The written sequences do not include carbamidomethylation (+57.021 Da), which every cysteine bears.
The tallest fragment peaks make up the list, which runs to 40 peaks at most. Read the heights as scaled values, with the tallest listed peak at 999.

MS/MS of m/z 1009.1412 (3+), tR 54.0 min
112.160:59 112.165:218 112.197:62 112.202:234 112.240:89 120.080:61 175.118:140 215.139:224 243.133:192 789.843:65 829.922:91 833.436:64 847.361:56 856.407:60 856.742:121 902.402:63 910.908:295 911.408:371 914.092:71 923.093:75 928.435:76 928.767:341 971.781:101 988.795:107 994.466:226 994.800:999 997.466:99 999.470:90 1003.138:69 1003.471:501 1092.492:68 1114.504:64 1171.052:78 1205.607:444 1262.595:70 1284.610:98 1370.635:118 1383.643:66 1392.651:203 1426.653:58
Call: IESEGGLIETWNPNNKPFQCAGVALSR with a calcium ion in place of two protons (+37.947 Da) (unlocalised)
Est. probability: 40%
Other possibilities: something unlisted - 60%
Ions assigned: 120.080: Imm-F, 175.118: y1, 215.139: a2, 243.133: b2, 829.922: y15^2+, 833.436: y8, 902.402: b16-NH3^2+, 910.908: b16^2+, 911.408: b16^2+ 13C, 928.435: y25^3+, 1003.138: prec-H2O^3+, 1003.471: prec-NH3^3+, 1205.607: y11, 1383.643: y25-NH3^2+

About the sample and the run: Sample details: organism: Glycine max; material: soybean protein isolate; extract: alkaline extraction, acid precipitation, soluble at pH 7.2, ultrafiltration 3 kDa. Proteolysis was carried out with trypsin. Acquisition details: instrument Orbitrap Exploris 480, fragmentation HCD.